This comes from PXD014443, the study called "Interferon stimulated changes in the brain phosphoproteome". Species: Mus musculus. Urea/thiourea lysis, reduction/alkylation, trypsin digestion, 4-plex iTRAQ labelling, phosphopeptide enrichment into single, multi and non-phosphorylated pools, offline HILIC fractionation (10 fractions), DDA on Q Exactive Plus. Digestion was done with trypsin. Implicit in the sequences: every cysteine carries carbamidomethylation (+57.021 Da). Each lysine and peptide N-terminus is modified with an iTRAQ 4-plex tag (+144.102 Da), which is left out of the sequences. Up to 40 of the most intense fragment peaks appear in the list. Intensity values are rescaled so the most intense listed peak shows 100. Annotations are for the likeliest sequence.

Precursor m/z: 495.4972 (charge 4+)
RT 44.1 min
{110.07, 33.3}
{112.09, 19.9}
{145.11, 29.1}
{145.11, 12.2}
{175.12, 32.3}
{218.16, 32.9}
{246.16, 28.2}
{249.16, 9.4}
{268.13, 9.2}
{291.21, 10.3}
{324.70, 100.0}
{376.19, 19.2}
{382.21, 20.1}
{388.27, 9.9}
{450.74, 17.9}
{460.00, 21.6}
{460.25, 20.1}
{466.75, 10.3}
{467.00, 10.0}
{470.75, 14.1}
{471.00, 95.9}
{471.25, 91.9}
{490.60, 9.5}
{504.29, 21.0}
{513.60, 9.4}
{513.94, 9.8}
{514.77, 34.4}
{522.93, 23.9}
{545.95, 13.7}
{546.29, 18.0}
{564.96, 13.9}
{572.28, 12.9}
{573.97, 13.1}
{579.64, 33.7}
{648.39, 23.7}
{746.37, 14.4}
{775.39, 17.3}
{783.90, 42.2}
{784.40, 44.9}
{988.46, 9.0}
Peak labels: y_5^2 at 324.70; precursor-H3PO4^4 at 471.00; precursor-H3PO4^4+i at 471.25; y_9^2 at 514.77; immonium H at 110.07; a_1 at 218.16; y_1 at 175.12; intact tag at 145.11; b_1 at 246.16; y_5 at 648.39; y_6^2 at 382.21; immonium R-NH3 at 112.09; y_4 at 376.19; y_7^2 at 450.74; y_10^2 at 572.28; y_13^3 at 490.60
Matches:
* TPS(ph)LGRDGAHDKGSGR (highly likely, 90%)
* T(ph)PSLGRDGAHDKGSGR (less likely, 10%)
The fragments leave the site open.
Modifications: phosphorylation on S3 | Formula: C72[13C]6H132N27[15N]2O29P | Calculated monoisotopic mass: 1977.9625 Da | Precursor mass error: -1.4 ppm | Intensity explained: 59% | Bonds covered: 9 of 15 | Species: Mus musculus | Measured neutral mass: 1977.960 Da | Residues the ladder does not order: P2-S3, L4-R6, G8-A9, G13-G15